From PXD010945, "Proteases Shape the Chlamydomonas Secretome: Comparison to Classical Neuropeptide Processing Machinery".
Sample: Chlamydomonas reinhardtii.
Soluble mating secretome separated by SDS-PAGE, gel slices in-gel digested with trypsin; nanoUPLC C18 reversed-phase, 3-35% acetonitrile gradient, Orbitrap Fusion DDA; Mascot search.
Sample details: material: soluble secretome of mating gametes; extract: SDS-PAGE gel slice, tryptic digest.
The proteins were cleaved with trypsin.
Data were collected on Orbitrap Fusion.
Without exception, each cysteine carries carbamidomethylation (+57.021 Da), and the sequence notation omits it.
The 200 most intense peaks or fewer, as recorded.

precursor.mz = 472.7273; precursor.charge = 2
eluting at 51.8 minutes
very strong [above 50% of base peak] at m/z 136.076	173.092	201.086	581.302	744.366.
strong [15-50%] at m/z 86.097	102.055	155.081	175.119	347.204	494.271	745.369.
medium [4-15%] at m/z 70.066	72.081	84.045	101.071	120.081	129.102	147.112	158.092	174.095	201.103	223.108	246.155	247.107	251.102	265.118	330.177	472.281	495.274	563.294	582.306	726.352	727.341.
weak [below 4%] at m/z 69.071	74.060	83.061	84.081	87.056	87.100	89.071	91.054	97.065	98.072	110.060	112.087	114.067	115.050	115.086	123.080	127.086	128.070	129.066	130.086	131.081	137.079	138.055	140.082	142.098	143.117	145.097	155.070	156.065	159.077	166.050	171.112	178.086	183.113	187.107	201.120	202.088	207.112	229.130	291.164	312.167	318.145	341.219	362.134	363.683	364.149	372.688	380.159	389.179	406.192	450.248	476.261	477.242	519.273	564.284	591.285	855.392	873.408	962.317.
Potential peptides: {"AEYSFTAR": "confident"}
PTMs: none | Protein's organism: Chlamydomonas reinhardtii
Assigned peaks:
74.06: Imm-T
84.05: Imm-E-18
102.06: Imm-E
112.09: Imm-R-17
120.08: Imm-F
136.08: Imm-Y
137.08: Imm-Y 13C
158.09: y1-17
173.09: a2
174.10: a2 13C
175.12: y1
201.09: b2
202.09: b2 13C
223.11: internal YS-28
229.13: y2-17
246.16: y2
251.10: internal YS
330.18: y3-17
347.20: y3
363.68: y6-18^2
364.15: b3
372.69: y6^2
476.26: y4-18
477.24: y4-17
494.27: y4
495.27: y4 13C
563.29: y5-18
581.30: y5
582.31: y5 13C
726.35: y6-18
727.34: y6-17
744.37: y6
745.37: y6 13C
855.39: y7-18
873.41: y7